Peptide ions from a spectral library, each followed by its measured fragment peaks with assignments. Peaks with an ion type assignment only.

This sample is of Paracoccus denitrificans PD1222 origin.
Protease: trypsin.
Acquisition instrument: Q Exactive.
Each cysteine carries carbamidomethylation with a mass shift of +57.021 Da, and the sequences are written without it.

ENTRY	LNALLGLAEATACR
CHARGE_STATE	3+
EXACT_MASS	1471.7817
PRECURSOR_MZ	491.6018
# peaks
102.056|64 [imm(E)]
143.118|44 [internal LG-CO]
155.082|14 [internal AT-H2O]
157.134|36 [internal AL-CO]
158.093|14 [y1-NH3]
171.113|17 [internal LG]
173.092|44 [internal AT]
175.119|52 [y1]
183.077|12 [internal AE-H2O]
185.128|46 [internal AL]
186.088|17 [internal NA]
201.087|18 [internal AE]
228.135|36 [b2]
242.151|15 [internal GLA]
272.126|14 [internal AEA]
299.173|63 [b3]
318.124|16 [y2-NH3]
335.150|19 [y2]
406.187|64 [y3]
507.235|100 [y4]
565.339|16 [b6-NH3]
578.272|98 [y5]
582.367|18 [b6]
689.302|22 [y6-H2O]
707.313|57 [y6]
778.352|37 [y7]
//
Confidence: 99%

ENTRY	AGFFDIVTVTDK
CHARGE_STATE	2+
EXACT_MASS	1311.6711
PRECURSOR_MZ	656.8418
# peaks
101.072|3 [a2]
120.081|100 [imm(F)]
129.066|3 [b2]
129.103|9 [y1-H2O]
147.113|5 [y1]
201.123|5 [internal VT]
213.160|3 [internal IV]
262.141|3 [y2]
276.134|12 [b3]
363.188|12 [y3]
410.171|2 [internal FFD]
429.236|2 [internal DIVT]
462.260|3 [y4]
563.303|10 [y5]
662.374|12 [y6]
775.449|9 [y7]
890.481|17 [y8]
1037.545|8 [y9]
//
Confidence: 99%

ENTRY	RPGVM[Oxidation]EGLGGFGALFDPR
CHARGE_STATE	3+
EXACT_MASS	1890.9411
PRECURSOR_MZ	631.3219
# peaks
157.134|2 [internal AL-CO]
175.119|9 [y1]
177.103|3 [internal GF-CO]
185.129|1 [internal AL]
205.098|4 [internal GF]
254.163|4 [b2]
255.144|4 [y2-NH3]
262.119|2 [internal GGF]
272.172|100 [y2]
276.134|1 [internal FGA]
363.176|1 [b7-H2O²⁺]
372.179|5 [b7²⁺]
387.201|2 [y3]
410.253|3 [b4]
457.232|2 [b9²⁺]
485.741|4 [b10²⁺]
534.267|5 [y4]
557.288|1 [b5]
559.278|2 [b11²⁺]
587.788|5 [b12²⁺]
647.352|7 [y5]
718.392|5 [y6]
743.354|10 [b7]
775.410|14 [y7]
792.440|1 [b8-CH4SO]
828.442|2 [a8]
856.437|5 [b8]
906.477|4 [b10-CH4SO]
913.452|4 [b9]
922.483|2 [y8]
970.477|13 [b10]
1036.529|4 [y10]
1174.577|3 [b12]
1245.607|3 [b13]
//
Confidence: 99%

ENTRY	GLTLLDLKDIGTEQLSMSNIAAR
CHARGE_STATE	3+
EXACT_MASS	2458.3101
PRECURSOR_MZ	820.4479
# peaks
171.114|9 [b2]
175.120|20 [y1]
185.129|5 [internal IA]
187.145|15 [internal LT-CO]
197.129|7 [internal LT-H2O]
215.140|6 [internal LT]
227.175|4 [internal LL]
240.098|5 [internal EQ-H2O]
246.157|7 [y2]
254.150|25 [b3-H2O]
258.109|6 [internal EQ]
272.160|25 [b3]
317.194|15 [y3]
357.252|4 [a4]
367.236|17 [b4-H2O]
385.245|8 [b4]
498.331|5 [b5]
544.322|7 [y5]
613.357|8 [b6]
631.354|43 [y6]
676.381|5 [b13-H2O²⁺]
762.396|29 [y7]
849.425|100 [y8]
962.510|29 [y9]
1082.641|6 [b10]
1090.575|8 [y10]
//
Confidence: 99%